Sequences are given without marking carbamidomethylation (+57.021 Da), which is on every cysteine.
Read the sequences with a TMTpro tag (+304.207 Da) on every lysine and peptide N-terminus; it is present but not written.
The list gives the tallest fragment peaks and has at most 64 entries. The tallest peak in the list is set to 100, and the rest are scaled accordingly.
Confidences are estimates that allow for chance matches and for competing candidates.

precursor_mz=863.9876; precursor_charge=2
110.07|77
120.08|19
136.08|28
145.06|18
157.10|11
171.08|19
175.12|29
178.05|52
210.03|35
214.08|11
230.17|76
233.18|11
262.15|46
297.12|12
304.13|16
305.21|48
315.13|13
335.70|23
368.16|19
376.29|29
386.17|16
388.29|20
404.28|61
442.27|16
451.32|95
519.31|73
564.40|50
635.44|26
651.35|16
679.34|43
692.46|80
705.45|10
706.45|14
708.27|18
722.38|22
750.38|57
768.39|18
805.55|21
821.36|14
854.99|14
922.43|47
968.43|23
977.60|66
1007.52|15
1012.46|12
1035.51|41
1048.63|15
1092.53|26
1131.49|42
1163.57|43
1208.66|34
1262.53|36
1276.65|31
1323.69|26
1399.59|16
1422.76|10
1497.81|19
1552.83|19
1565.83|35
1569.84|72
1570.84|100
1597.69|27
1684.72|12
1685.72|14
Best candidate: VDCAN[Deamidated]GIGALK
Probability correct: 0.70
Not ruled out: something else, 0.30
Assigned peaks:
305.21,whole tag
376.29,a(1)
404.28,b(1)
451.32,y(1)
519.31,b(2)
564.40,y(2)
635.44,y(3)
651.35,a(3)
679.34,b(3)
692.46,y(4)
722.38,a(4)
750.38,b(4)
805.55,y(5)
854.99,p-18^2
922.43,b(6)
977.60,y(7)
1007.52,a(7)
1035.51,b(7)
1048.63,y(8)
1092.53,b(8)
1163.57,b(9)
1208.66,y(9)
1276.65,b(10)
1323.69,y(10)

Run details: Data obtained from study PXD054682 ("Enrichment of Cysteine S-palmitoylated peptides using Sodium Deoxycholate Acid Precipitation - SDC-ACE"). Species listed for the study: Acyrthosiphon pisum and Mus musculus. Sample conditions: material: tissue membrane protein fraction (pooled TMT mix of six tissues); tmt channels: kidney, heart, brain, liver, brown adipose tissue, white adipose tissue (2 replicates each), tissue mixture; extract: SDC-ACE enriched de-palmitoylated peptides; method: TMTpro labelling, high pH RP fractionation, Orbitrap Exploris 480, HCD; fraction: high pH fraction 04. Enzyme: trypsin. Acquired with HCD fragmentation.